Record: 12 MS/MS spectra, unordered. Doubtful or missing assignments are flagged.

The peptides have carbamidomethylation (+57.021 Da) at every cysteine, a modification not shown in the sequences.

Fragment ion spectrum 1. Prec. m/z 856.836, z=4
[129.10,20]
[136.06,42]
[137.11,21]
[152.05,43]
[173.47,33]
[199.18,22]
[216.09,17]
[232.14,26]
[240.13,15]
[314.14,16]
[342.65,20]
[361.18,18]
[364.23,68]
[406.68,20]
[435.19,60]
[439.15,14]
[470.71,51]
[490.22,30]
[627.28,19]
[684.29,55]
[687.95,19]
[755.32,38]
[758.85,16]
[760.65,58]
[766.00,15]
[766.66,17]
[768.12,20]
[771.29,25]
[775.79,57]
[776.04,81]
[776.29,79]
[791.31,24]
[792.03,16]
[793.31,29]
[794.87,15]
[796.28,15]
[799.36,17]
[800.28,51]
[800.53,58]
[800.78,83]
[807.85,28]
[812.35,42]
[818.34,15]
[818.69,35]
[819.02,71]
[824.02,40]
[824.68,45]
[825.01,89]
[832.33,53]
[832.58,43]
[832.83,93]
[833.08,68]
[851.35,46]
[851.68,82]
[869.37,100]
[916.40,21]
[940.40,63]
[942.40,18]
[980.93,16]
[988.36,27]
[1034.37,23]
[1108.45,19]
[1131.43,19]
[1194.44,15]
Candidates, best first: no confident match

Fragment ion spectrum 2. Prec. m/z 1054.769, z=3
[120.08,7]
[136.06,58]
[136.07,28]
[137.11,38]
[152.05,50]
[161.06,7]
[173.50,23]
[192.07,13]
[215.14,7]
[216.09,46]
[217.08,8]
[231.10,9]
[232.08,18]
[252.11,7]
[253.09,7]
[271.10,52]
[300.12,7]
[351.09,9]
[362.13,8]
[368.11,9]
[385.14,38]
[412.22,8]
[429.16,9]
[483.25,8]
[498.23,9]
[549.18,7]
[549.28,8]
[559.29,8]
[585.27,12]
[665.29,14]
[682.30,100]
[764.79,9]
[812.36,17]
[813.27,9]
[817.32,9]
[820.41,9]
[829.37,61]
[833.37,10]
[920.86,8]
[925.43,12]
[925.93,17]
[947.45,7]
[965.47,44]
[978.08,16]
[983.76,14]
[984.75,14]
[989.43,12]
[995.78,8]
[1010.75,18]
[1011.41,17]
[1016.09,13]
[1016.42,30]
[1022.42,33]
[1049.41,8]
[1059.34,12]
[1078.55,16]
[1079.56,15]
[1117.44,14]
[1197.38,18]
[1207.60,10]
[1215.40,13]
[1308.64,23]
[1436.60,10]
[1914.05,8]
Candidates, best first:
- DTYS[+79.9663]DR[+10.0083]SGSSS[+79.9663]PDSEITELK[+8.0142]FPSINHD, doubtful, 35%
- DTYSDR[+10.0083]S[+79.9663]GSSS[+79.9663]PDSEITELK[+8.0142]FPSINHD, doubtful, 25%
- DTYS[+79.9663]DR[+10.0083]SGSS[+79.9663]SPDSEITELK[+8.0142]FPSINHD, doubtful, 10%
- DTYSDR[+10.0083]SGS[+79.9663]SS[+79.9663]PDSEITELK[+8.0142]FPSINHD, doubtful, 10%
Too few site-determining ions to place the modification firmly.
Peak assignments (first sequence):
  120.08 immonium F
  136.06 y_2++
  136.07 immonium Y
  215.14 internal-IT
  217.08 b_2
  231.10 internal-TE
  252.11 internal-NH
  253.09 y_2-H2O
  271.10 y_2
  300.12 internal-PDS
  362.13 b_3-H2O
  368.11 y_3-NH3
  385.14 y_3
  412.22 internal-PSIN
  429.16 internal-PDSE
  483.25 y_8++
  498.23 y_4
  585.27 y_5
  665.29 y_6-NH3
  682.30 y_6
  812.36 y_7-NH3
  817.32 b_7-H3PO4
  829.37 y_7
  925.43 y_16++
  925.93 y_16++ isotope
  947.45 y_8-H2O
  965.47 y_8
  1016.42 y_26+++
  1059.34 b_9
  1078.55 y_9
  1079.56 y_9 isotope
  1207.60 y_10
  1215.40 b_11-H3PO4
  1308.64 y_11

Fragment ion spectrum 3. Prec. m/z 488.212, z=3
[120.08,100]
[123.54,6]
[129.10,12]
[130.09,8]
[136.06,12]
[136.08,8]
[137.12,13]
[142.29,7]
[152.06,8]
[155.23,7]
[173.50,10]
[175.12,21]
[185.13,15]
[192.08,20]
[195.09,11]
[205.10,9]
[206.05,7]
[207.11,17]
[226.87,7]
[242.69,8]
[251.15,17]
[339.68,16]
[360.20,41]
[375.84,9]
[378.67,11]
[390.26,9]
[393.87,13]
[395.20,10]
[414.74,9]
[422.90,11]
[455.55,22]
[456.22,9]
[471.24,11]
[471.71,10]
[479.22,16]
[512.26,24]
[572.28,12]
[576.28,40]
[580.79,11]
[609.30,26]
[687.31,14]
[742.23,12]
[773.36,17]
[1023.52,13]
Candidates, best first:
- FGHHIS[+79.9663]QSEGQR, confident, 99%
PTMs: phosphorylation on S6; Molecular formula: C58H88N21O22P; Taxon: Homo sapiens
Peak assignments:
  120.08 immonium F
  175.12 y_1
  195.09 internal-GH
  205.10 b_2
  251.15 internal-HI
  360.20 y_3
  395.20 b_7-H3PO4++
  455.55 parent-H3PO4+++
  471.24 y_4-H2O
  479.22 b_4
  512.26 y_9-H3PO4++
  576.28 y_5
  580.79 y_10-H3PO4++
  609.30 y_11-H3PO4++
  687.31 y_6-NH3
  773.36 y_7-H3PO4
  1023.52 y_9-H3PO4

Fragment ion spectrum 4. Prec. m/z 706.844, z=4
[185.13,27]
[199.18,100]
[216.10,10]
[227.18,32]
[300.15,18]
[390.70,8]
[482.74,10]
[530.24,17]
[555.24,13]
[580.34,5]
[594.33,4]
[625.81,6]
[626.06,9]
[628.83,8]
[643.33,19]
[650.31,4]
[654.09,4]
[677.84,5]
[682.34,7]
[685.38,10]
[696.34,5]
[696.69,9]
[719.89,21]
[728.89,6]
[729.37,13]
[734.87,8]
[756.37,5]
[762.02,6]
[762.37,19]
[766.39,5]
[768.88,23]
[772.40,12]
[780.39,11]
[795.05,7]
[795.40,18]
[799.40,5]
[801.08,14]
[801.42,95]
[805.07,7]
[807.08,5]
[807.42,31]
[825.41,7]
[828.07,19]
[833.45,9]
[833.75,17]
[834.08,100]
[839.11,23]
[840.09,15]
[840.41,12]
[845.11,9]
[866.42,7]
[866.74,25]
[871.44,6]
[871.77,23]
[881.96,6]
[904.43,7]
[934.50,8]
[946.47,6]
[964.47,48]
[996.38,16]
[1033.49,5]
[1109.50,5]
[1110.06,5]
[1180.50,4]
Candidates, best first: unassigned

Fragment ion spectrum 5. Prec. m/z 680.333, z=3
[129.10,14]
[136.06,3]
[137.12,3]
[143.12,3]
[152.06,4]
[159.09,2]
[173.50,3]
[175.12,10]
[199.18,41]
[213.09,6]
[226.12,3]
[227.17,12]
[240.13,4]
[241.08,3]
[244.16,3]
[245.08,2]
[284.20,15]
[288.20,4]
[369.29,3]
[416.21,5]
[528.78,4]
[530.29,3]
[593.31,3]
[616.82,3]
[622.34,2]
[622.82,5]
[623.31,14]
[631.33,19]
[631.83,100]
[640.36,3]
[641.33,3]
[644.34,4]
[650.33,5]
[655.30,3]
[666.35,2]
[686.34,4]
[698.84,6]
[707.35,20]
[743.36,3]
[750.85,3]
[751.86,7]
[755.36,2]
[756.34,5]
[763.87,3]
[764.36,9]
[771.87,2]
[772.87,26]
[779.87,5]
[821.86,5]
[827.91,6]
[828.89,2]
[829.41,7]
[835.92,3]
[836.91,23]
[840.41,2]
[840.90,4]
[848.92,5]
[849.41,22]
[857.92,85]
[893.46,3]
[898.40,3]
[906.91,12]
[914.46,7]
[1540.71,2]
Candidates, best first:
- LIGLMNNEAAQES[+79.9663]TRRR, leaning, 65%
- LIGLMNNEAAQEST[+79.9663]RRR, doubtful, 30%
Too few site-determining ions to place the modification firmly.
Taxon: Homo sapiens
Peak assignments (first sequence):
  175.12 y_1
  199.18 a_2
  227.17 b_2
  244.16 y_3++
  284.20 b_3
  528.78 y_9-H3PO4++
  593.31 y_10-H3PO4++
  650.33 y_11-H3PO4++
  707.35 y_12-H3PO4++
  755.36 y_5
  756.34 y_12++
  772.87 y_13-H3PO4++
  821.86 y_13++
  829.41 y_14-H3PO4++
  857.92 y_15-H3PO4++
  898.40 y_15-NH3++
  906.91 y_15++

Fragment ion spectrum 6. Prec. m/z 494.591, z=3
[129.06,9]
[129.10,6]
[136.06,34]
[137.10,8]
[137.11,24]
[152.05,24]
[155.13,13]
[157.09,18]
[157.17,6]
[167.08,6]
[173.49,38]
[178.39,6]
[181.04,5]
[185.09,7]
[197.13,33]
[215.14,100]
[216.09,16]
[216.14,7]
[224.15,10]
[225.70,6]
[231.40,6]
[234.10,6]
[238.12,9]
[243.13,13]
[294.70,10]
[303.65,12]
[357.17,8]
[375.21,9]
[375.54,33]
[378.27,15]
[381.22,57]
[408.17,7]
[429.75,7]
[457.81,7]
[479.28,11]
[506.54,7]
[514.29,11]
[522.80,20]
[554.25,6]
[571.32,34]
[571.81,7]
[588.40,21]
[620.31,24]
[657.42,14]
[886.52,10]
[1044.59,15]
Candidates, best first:
- EIPSATQS[+79.9663]PISK[+8.0142]K[+8.0142], fairly confident, 95%
PTMs: phosphorylation on S8, a heavy SILAC label on K12 and a heavy SILAC label on K13; Molecular formula: C48[13C]12H105N12[15N]4O24P; Taxon: Homo sapiens
Peak assignments:
  137.11 y_1-H2O
  155.13 y_1
  157.09 internal-PS-CO
  167.08 internal-PS-H2O
  185.09 internal-PS
  215.14 a_2
  216.14 a_2 isotope
  224.15 internal-SK[+8.0142]
  243.13 b_2
  294.70 y_5++
  357.17 internal-PSAT
  378.27 y_3
  479.28 y_9-H3PO4++
  522.80 y_10-H3PO4++
  571.32 y_11-H3PO4++
  588.40 y_5
  620.31 y_11++
  657.42 y_6-H3PO4
  886.52 y_8-H3PO4
  1044.59 y_10-H3PO4

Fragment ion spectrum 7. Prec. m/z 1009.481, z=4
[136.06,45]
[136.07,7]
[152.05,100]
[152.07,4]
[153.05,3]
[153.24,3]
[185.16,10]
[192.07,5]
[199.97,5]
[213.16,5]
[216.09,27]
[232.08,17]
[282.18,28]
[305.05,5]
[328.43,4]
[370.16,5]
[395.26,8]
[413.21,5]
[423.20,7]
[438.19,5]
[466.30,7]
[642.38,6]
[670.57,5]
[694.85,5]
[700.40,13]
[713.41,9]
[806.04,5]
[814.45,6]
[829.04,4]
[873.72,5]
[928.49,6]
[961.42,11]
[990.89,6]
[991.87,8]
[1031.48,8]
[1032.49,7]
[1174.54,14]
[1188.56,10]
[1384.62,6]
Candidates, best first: none found

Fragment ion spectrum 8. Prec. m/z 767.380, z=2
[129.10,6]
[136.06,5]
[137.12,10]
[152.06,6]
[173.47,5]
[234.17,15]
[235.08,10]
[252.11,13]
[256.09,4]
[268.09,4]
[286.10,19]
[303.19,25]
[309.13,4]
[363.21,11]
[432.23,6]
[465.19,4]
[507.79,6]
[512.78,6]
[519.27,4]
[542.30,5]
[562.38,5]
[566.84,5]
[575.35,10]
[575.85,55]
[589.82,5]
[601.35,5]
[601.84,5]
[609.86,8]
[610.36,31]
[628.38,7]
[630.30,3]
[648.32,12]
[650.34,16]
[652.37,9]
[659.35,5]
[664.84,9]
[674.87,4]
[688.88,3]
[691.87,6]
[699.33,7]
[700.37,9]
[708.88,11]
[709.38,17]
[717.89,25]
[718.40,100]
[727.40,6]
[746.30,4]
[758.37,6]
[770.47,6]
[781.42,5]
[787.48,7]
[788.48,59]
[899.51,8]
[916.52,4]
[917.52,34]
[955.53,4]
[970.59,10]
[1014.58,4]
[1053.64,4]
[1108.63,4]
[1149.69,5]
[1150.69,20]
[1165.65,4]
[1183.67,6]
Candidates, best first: none found

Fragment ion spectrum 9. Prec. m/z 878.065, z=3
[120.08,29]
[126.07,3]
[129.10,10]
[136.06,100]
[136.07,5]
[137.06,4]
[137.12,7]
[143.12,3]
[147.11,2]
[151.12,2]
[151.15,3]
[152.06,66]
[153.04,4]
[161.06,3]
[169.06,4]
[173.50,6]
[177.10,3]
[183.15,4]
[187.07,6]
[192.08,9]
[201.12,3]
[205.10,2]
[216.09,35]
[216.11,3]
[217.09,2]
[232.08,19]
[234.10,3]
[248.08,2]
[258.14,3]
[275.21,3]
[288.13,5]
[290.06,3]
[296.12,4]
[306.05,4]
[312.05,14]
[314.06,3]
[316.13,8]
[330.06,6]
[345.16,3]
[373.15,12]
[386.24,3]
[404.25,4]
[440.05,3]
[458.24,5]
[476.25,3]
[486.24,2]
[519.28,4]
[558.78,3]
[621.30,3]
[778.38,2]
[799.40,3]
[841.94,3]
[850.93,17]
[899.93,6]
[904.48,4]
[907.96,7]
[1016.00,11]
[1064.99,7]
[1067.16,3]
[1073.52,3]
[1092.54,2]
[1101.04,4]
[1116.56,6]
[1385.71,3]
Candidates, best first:
- EGFGLSENPFASLS[+79.9663]PDEQKDEKK, fairly confident, 85%
- EGFGLSENPFAS[+79.9663]LSPDEQKDEKK, doubtful, 10%
Too few site-determining ions to place the modification firmly.
PTMs: phosphorylation on S14; Molecular formula: C111H171N28O44P; Taxon: Homo sapiens
Peak assignments (first sequence):
  120.08 immonium F
  129.10 y_1-H2O
  147.11 y_1
  169.06 b_2-H2O
  187.07 b_2
  258.14 internal-GLS
  275.21 y_2
  316.13 b_3-H2O
  373.15 b_4-H2O
  386.24 y_3-H2O
  404.25 y_3
  486.24 b_5-H2O
  519.28 y_4
  558.78 y_9++
  850.93 y_15-H3PO4++
  899.93 y_15++
  904.48 y_7
  907.96 y_16-H3PO4++
  1016.00 y_18-H3PO4++
  1064.99 y_18++
  1101.04 y_20-H3PO4++
  1116.56 y_9
  1385.71 y_12-H3PO4

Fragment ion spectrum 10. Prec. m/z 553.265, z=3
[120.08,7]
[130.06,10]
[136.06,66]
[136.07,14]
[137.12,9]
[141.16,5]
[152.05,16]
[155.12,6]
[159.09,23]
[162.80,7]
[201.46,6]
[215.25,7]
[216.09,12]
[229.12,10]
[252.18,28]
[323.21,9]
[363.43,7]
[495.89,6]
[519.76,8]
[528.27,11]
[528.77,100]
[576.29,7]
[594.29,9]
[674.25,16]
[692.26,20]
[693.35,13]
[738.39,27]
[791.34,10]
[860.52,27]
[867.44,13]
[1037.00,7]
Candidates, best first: no peptide assigned

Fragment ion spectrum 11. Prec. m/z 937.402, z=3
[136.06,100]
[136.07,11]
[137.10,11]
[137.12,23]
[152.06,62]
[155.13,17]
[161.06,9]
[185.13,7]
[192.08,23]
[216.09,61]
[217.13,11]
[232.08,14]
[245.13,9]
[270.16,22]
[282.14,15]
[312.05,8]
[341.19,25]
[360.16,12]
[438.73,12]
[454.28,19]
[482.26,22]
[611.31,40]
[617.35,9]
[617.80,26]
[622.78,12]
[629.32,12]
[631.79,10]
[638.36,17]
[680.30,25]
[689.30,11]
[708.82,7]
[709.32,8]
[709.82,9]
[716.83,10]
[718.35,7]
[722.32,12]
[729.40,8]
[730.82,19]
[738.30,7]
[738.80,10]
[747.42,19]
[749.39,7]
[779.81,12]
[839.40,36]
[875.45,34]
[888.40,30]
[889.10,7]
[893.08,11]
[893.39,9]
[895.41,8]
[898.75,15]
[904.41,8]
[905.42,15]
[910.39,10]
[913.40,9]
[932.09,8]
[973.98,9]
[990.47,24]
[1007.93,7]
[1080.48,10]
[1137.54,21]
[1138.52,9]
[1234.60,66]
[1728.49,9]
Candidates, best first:
- R[+10.0083]DSLEK[+8.0142]ESS[+79.9663]DDDTPFDGSNYLADK[+8.0142], tentative, 50%
- R[+10.0083]DSLEK[+8.0142]ES[+79.9663]SDDDTPFDGSNYLADK[+8.0142], tentative, 45%
Too few site-determining ions to place the modification firmly.
Taxon: Homo sapiens
Peak assignments (first sequence):
  136.07 immonium Y
  137.12 y_1-H2O
  155.13 y_1
  270.16 y_2
  282.14 b_2
  341.19 y_3
  360.16 internal-PFD
  438.73 b_7++
  454.28 y_4
  482.26 b_4
  611.31 b_5
  617.35 y_5
  617.80 y_11++
  631.79 b_11-H3PO4++
  689.30 b_12-H3PO4++
  716.83 y_13-H2O++
  729.40 b_6-H2O
  738.30 b_12++
  738.80 b_12++ isotope
  747.42 b_6
  779.81 b_13-H2O++
  875.45 y_8
  990.47 y_9
  1137.54 y_10
  1234.60 y_11

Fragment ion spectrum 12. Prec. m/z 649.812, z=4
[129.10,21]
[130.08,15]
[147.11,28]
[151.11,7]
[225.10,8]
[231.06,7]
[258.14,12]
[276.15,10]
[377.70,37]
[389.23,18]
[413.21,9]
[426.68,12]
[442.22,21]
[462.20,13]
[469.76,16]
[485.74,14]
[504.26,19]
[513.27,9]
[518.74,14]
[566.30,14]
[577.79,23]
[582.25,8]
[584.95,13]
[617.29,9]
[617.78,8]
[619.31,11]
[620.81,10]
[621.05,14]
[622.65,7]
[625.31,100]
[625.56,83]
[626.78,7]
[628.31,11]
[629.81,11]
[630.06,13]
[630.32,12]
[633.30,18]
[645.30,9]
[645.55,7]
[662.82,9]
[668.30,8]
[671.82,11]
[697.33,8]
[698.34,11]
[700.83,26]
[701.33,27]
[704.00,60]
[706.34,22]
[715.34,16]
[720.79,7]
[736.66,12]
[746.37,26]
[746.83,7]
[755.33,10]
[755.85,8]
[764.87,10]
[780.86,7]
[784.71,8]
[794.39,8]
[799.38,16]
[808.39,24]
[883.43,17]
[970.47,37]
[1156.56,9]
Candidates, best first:
- RS[+79.9663]LRGSDALSETSSVSHIEDLEK, tentative, 60%
- RSLRGS[+79.9663]DALSETSSVSHIEDLEK, tentative, 40%
Too few site-determining ions to place the modification firmly.
Taxon: Homo sapiens
Peak assignments (first sequence):
  129.10 y_1-H2O
  130.08 y_1-NH3
  147.11 y_1
  225.10 internal-SH
  258.14 y_2-H2O
  276.15 y_2
  377.70 b_7-H3PO4++
  389.23 y_3
  413.21 b_8-H3PO4++
  426.68 b_7++
  442.22 y_7++
  462.20 b_8++
  469.76 b_9-H3PO4++
  485.74 y_8++
  504.26 y_4
  513.27 b_10-H3PO4++
  518.74 b_9++
  577.79 b_11-H3PO4++
  617.78 b_11-H2O++
  625.31 parent-H3PO4++++
  625.56 parent-H3PO4++++ isotope
  626.78 b_11++
  628.31 b_12-H3PO4++
  633.30 y_5
  645.30 parent-H2O++++
  645.55 parent-NH3++++
  668.30 b_12-H2O++
  671.82 b_13-H3PO4++
  715.34 b_14-H3PO4++
  736.66 b_20+++
  746.37 y_6
  755.33 b_14-H2O++
  764.87 b_15-H3PO4++
  780.86 y_14++
  808.39 b_16-H3PO4++
  883.43 y_7
  970.47 y_8
  1156.56 y_10

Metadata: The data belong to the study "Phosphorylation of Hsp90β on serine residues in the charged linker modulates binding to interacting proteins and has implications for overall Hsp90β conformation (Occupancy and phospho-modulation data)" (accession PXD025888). Species sampled: Homo sapiens. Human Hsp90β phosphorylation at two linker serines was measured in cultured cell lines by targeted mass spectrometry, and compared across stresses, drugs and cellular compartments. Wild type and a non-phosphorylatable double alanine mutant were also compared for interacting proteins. Instrument for these spectra: Orbitrap Fusion.